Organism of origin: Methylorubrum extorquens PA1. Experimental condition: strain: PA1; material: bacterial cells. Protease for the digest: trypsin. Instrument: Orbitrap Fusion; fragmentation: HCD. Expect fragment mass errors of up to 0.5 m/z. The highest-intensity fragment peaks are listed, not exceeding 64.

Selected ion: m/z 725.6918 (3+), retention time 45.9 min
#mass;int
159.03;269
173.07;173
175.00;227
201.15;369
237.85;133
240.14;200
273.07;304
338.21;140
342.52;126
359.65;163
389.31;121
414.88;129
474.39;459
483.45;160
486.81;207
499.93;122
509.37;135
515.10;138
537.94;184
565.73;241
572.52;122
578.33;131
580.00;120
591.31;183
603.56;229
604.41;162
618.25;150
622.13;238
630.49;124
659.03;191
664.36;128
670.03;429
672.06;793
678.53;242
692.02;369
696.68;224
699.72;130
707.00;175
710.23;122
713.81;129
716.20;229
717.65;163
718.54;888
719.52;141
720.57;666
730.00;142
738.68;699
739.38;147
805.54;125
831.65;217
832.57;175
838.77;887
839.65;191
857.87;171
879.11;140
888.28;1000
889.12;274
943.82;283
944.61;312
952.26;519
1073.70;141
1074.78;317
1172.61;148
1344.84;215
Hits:
1) SGQQVTVHYTGWLDEGGGKR | very strong, 99%
Modified residues: none
Theoretical neutral mass: 2174.0505 Da
Mass error: +1.4 ppm
Matched intensity: 41%
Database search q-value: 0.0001
Species: Methylorubrum extorquens
Neutral mass: 2174.054 Da
Residues whose order the peaks leave open: S1-Q3, T6-V7, Y9-T10, G11-W12, G16-R20
Peak assignments: y5 at 474.39 | y5(2+) at 237.85 | y6 at 603.56 | y7 at 718.54 | y8 at 831.65 | y10 at 1074.78 | y10(2+) at 537.94 | y12(2+) at 670.03 | y13(2+) at 738.68 | y15(2+) at 838.77 | y16(2+) at 888.28 | y17(2+) at 952.26 | b3 at 273.07 | b12 at 1344.84 | b5-NH3 at 483.45 | y7 iso1 at 719.52